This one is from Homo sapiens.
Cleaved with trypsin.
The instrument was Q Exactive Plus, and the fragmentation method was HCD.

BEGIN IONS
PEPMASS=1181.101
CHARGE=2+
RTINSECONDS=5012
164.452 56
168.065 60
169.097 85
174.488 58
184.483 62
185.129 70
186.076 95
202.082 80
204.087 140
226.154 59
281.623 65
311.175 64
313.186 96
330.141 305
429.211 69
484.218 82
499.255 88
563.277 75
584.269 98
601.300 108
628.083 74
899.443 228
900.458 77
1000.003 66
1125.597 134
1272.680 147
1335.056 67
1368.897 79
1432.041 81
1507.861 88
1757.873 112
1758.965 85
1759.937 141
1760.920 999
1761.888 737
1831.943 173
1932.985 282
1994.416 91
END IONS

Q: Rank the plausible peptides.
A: SNQVTAPEYVFLISELAGEQR[Label:13C(6)15N(4)]
Estimated confidence: near certain
Competing matches: -

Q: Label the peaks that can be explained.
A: y15 1760.920; b3 330.141; y17 1932.985; y8 899.443; y16 1831.943; y11 1272.680; y10 1125.597; b6 601.300; b6-17 584.269; y2 313.186; y4 499.255; internal AP 169.097; b2 202.082; y1 185.129; b4 429.211

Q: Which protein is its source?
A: Protein strawberry notch homolog 1 (SBNO1, A3KN83), residues 984 to 1004.

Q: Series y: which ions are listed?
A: y1, y2, y4, y8, y10, y11, y15, y16 and y17.

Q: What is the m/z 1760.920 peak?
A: mz=1760.920; ion=y15; description=the last 15 residues (PEYVFLISELAGEQR), charge 1+